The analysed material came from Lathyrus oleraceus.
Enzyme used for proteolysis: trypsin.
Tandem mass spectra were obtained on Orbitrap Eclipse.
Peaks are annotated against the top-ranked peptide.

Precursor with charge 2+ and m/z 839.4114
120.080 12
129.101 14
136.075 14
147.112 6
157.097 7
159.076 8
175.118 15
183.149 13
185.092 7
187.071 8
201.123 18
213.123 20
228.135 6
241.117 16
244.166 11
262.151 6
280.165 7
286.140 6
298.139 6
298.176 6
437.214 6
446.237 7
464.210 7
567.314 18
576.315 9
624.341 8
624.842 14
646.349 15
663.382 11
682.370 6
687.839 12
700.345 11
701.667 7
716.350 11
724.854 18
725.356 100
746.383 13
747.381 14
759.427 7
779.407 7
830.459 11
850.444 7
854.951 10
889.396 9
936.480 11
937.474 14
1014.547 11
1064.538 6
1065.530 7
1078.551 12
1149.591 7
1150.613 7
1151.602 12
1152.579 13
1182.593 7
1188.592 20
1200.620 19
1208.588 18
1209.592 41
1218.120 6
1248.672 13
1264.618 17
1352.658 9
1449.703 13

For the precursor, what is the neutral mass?
Taking the proton mass 1.00728 off the m/z and then multiplying by 2 gives 1676.808 Da.

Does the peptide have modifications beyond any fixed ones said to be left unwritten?
Yes, it is modified: deamidation on N5 and oxidation on M8.

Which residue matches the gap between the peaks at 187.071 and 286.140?
The gap amounts to 99.069; the matching residue is valine (V) at residue mass 99.068.

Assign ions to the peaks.
a2+ at 159.076 | y1+ at 175.118 | b2+ at 187.071 | b3+ at 286.140 | y4+ at 446.237 | y6+ at 646.349 | y13-H2O++ at 687.839 | y14++ at 746.383 | y7+ at 759.427 | y8+ at 830.459 | y10+ at 1078.551 | y11+ at 1149.591 | y12-CH4SO+ at 1200.620 | y12+ at 1264.618

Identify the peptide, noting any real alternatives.
DAVQN[Deamidated]ATM[Oxidation]ALSLAEAR, confident, 98%